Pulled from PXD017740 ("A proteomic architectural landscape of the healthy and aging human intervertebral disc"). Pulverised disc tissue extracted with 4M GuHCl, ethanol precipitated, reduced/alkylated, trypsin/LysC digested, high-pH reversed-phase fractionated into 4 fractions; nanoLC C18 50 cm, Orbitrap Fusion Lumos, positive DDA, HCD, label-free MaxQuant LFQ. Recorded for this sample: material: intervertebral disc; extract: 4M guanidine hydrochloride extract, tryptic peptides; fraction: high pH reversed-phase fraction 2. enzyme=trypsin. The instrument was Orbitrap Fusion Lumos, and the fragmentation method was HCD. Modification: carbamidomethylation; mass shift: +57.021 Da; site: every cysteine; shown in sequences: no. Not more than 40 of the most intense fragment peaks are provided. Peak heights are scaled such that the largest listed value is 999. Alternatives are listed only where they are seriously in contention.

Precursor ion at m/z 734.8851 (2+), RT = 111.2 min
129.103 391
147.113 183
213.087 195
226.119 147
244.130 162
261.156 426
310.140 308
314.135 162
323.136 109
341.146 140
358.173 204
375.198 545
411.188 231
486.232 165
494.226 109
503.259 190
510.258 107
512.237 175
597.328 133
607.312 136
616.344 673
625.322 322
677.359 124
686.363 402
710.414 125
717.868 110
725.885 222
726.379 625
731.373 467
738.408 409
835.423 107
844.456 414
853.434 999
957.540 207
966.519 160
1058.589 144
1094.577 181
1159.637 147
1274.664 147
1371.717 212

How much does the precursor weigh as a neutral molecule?
The expression (m/z − 1.00728) × 2 evaluates to 1467.756 Da.

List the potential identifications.
PPDTTLLDLQNNK (prob. 0.99)

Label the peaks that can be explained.
853.43 [b8], 616.34 [y5], 726.38 [p-NH3++], 375.20 [y3], 731.37 [y6], 261.16 [y2], 844.46 [y7], 738.41 [b7], 686.36 [y12++], 129.10 [y1-H2O], 625.32 [b6], 310.14 [b3], 411.19 [b4], 725.89 [p-H2O++], 1371.72 [y12], 957.54 [y8], 358.17 [y3-NH3], 213.09 [int. PD], 503.26 [y4], 147.11 [y1], 1094.58 [b10], 512.24 [b5], 486.23 [y4-NH3], 244.13 [y2-NH3], 314.14 [int. PDT], 966.52 [b9], 1159.64 [y10], 1274.66 [y11], 1058.59 [y9], 607.31 [b6-H2O], 597.33 [a6], 710.41 [a7], 677.36 [y12-H2O++], 494.23 [b5-H2O], 835.42 [b8-H2O]

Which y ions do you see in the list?
y1, y2, y3, y4, y5, y6, y7, y8, y9, y10, y11 and y12.

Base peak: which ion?
m/z 853.434 = b8; the first 8 residues (PPDTTLLD), charge 1+.

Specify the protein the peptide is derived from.
Decorin (DCN, P07585), residues 80 to 92.

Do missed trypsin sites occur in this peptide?
No missed cleavages.